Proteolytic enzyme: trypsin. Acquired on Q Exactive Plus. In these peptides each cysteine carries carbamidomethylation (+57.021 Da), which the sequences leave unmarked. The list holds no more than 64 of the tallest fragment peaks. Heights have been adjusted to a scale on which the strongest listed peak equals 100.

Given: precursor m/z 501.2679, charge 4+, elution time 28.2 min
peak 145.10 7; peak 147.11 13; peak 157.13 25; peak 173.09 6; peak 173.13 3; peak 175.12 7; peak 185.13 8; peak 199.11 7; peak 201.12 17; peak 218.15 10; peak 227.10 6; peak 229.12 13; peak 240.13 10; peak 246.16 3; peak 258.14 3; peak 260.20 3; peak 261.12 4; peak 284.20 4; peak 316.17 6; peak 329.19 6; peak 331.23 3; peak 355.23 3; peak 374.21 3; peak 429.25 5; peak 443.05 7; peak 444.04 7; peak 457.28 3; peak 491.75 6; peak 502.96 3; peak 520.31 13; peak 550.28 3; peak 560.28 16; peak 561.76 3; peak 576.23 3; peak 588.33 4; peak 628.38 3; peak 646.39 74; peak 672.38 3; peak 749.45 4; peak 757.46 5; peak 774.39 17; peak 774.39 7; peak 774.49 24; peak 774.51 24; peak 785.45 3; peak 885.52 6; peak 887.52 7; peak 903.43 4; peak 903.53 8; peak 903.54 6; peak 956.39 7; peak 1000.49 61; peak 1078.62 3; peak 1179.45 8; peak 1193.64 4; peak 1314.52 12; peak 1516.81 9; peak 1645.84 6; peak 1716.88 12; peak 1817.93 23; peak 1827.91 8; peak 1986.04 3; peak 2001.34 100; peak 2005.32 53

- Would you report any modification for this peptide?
  Modifications to report: none.

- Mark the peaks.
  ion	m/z
y(1)+ +K	147.11
y(2)+ +I	260.20
y(4)+ +PY	520.31
y(6)+ +TK	749.45
y(9)+ +TDL	1078.62
y(10)+ +D	1193.64
y(13)+ +SHV	1516.81
y(14)+ +E	1645.84
y(15)+ +A	1716.88
y(16)+ +T	1817.93
b(2)+ +AL	185.13
b(11)-H2O++	561.76
a(2)+	157.13

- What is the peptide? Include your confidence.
  ALTAESHVDTDLTKPYIK, almost certain, 99%

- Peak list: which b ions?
  b2.